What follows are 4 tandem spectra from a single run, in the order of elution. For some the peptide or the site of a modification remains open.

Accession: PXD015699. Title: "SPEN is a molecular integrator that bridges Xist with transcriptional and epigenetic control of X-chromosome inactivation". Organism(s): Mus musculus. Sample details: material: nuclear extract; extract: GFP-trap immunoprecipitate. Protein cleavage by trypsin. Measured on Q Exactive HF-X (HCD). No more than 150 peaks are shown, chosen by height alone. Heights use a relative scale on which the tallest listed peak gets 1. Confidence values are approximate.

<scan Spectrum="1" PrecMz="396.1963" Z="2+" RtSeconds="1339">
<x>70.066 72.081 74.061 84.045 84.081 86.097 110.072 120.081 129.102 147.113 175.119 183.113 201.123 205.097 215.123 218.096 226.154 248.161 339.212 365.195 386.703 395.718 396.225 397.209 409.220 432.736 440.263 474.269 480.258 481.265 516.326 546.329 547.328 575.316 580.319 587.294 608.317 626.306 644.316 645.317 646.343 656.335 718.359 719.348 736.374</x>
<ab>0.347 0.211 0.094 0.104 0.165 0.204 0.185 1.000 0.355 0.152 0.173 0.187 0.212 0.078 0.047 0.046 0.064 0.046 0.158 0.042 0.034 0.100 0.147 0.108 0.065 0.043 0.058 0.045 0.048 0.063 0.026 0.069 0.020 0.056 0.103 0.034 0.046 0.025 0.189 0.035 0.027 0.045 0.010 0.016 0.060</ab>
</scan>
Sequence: FGM[+15.9949]TPSK[+8.0142], 65%
Ions assigned: immonium P at 70.066; immonium T at 74.061; immonium F at 120.081; b2 at 205.097; y3 at 339.212; y4 at 440.263; y6-CH4SO at 580.319; y5 at 587.294; y6-H2O at 626.306; y6 at 644.316; y6 13C at 645.317

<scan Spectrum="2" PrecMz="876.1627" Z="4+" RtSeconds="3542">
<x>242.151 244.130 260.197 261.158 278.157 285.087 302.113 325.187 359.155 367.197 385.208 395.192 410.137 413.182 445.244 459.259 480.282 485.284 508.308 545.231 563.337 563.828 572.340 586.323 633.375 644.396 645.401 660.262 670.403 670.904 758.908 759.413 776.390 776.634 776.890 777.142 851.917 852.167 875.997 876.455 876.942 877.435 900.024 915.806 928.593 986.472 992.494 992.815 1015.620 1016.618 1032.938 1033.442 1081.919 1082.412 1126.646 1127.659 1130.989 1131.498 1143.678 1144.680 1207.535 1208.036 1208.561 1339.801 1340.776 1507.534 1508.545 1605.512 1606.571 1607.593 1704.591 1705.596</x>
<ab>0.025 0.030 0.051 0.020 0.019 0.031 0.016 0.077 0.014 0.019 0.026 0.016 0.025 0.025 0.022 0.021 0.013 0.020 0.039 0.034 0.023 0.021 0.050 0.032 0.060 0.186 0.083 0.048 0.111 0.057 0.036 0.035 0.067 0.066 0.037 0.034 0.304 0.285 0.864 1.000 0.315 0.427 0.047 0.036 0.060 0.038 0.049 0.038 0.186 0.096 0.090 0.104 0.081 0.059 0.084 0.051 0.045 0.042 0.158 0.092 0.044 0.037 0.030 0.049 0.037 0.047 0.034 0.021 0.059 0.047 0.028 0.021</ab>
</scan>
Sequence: WDKDDFES[+79.9663]EEEDVKTTQPVQSVGKPSSIIK, 75% or WDKDDFESEEEDVKT[+79.9663]TQPVQSVGKPSSIIK, 5%
The peaks do not settle the modification site.
Ions assigned for the first candidate: int. DK at 244.130; y2 at 260.197; b2 at 302.113; int. QPV at 325.187; int. DKD at 359.155; int. PSSI at 385.208; b3-NH3 at 413.182; int. KTTQ at 459.259; y10²⁺ at 508.308; b4 at 545.231; y11-H2O²⁺ at 563.337; y11-NH3²⁺ at 563.828; y11²⁺ at 572.340; y6 at 644.396; y6 13C at 645.401; b5 at 660.262; y13²⁺ at 670.403; y13²⁺ 13C at 670.904; y9 at 928.593; y26³⁺ at 986.472; y10 at 1015.620; y10 13C at 1016.618; b17-H3PO4²⁺ at 1032.938; b17-H3PO4²⁺ 13C at 1033.442; b17²⁺ at 1081.919; b17²⁺ 13C at 1082.412; y11-NH3 at 1126.646; y11-NH3 13C at 1127.659; b19-H3PO4²⁺ at 1130.989; b19-H3PO4²⁺ 13C at 1131.498; y11 at 1143.678; y11 13C at 1144.680; y13 at 1339.801; b12-H3PO4 at 1507.534; b12-H3PO4 13C at 1508.545; b12 at 1605.512; b13 at 1704.591; b13 13C at 1705.596

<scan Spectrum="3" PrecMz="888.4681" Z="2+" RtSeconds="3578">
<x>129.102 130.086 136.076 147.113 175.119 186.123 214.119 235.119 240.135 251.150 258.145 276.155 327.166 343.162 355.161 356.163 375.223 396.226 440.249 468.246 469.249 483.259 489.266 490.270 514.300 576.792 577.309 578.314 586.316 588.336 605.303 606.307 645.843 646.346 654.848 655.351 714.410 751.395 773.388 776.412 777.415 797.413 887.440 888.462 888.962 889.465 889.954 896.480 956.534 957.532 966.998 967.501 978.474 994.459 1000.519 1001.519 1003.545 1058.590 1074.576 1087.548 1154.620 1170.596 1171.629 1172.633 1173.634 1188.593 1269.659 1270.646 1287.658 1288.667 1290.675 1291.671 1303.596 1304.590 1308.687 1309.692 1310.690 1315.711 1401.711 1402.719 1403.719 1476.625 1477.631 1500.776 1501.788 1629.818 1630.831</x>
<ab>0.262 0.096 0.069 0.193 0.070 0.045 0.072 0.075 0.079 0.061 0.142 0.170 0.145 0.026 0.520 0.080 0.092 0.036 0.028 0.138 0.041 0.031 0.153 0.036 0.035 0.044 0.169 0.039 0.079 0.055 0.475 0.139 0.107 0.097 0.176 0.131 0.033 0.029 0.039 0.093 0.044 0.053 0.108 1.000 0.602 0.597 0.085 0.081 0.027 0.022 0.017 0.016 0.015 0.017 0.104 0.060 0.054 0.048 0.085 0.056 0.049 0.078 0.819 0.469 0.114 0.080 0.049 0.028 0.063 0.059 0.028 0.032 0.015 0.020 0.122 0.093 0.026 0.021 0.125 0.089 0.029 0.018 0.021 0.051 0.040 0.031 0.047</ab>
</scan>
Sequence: SN[-17.0265]GLIHPANISTVNVEK, 70%
Ions assigned: y1-H2O at 129.102; y1-NH3 at 130.086; y1 at 147.113; int. VN-CO at 186.123; int. VN at 214.119; int. HP at 235.119; int. IH at 251.150; y2-H2O at 258.145; y2 at 276.155; a4 at 327.166; int. NVE at 343.162; b4 at 355.161; b4 13C at 356.163; y3 at 375.223; int. PANI at 396.226; a5 at 440.249; b5 at 468.246; b5 13C at 469.249; int. PANIS at 483.259; y4 at 489.266; y4 13C at 490.270; y11-H2O²⁺ at 577.309; y11²⁺ at 586.316; y5 at 588.336; b6 at 605.303; b6 13C at 606.307; y12-H2O²⁺ at 645.843; y12-H2O²⁺ 13C at 646.346; y12²⁺ at 654.848; y12²⁺ 13C at 655.351; b8 at 773.388; y7 at 776.412; y7 13C at 777.415; prec²⁺ at 888.462; prec²⁺ 13C at 888.962; prec²⁺ 13C2 at 889.465; b10 at 1000.519; b10 13C at 1001.519; y9 at 1003.545; y10 at 1074.576; b11 at 1087.548; b12-H2O at 1170.596; y11 at 1171.629; y11 13C at 1172.633; y11 13C2 at 1173.634; b12 at 1188.593; b13-H2O at 1269.659; b13-NH3 at 1270.646; b13 at 1287.658; b13 13C at 1288.667; y12-H2O at 1290.675; y12-NH3 at 1291.671; y12 at 1308.687; y12 13C at 1309.692; y12 13C2 at 1310.690; b14 at 1401.711; b14 13C at 1402.719; b14 13C2 at 1403.719; b15 at 1500.776; b15 13C at 1501.788; b16 at 1629.818; b16 13C at 1630.831

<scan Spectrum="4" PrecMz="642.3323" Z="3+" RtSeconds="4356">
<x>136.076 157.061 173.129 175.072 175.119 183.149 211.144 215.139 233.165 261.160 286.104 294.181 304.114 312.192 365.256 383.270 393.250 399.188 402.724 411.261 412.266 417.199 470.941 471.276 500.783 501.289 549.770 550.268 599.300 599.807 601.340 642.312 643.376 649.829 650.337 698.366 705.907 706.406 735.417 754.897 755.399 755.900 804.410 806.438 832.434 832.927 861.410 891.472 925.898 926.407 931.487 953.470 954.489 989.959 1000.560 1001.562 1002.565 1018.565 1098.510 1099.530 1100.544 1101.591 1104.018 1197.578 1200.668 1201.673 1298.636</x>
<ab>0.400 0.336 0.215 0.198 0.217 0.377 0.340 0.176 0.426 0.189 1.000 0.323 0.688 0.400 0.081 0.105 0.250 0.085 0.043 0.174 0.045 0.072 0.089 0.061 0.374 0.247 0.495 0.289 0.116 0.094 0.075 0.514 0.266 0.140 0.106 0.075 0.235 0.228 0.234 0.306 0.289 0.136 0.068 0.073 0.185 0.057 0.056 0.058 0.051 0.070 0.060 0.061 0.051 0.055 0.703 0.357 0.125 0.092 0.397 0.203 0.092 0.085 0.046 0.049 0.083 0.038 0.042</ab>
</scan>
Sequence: SSELPLTVPVS[+79.9663]PKFSTR, 98%
Matched intensity: 66%
Ions assigned: b2-H2O at 157.061; b2 at 175.072; y1 at 175.119; int. LP-CO at 183.149; int. LP at 211.144; int. LT at 215.139; b3-H2O at 286.104; int. PLT-H2O at 294.181; b3 at 304.114; int. PLT at 312.192; b4-H2O at 399.188; y7-H3PO4²⁺ at 402.724; int. PLTV at 411.261; int. PLTV 13C at 412.266; b4 at 417.199; y9-H3PO4²⁺ at 500.783; y9-H3PO4²⁺ 13C at 501.289; y9²⁺ at 549.770; y9²⁺ 13C at 550.268; y10²⁺ at 599.300; y10²⁺ 13C at 599.807; y11²⁺ at 649.829; y13-H3PO4²⁺ at 705.907; y13-H3PO4²⁺ 13C at 706.406; y6 at 735.417; y13²⁺ at 754.897; y13²⁺ 13C at 755.399; y13²⁺ 13C2 at 755.900; y9-H3PO4 at 1000.560; y9-H3PO4 13C at 1001.562; y9-H3PO4 13C2 at 1002.565; y11-H3PO4 at 1200.668; y11-H3PO4 13C at 1201.673; y11 at 1298.636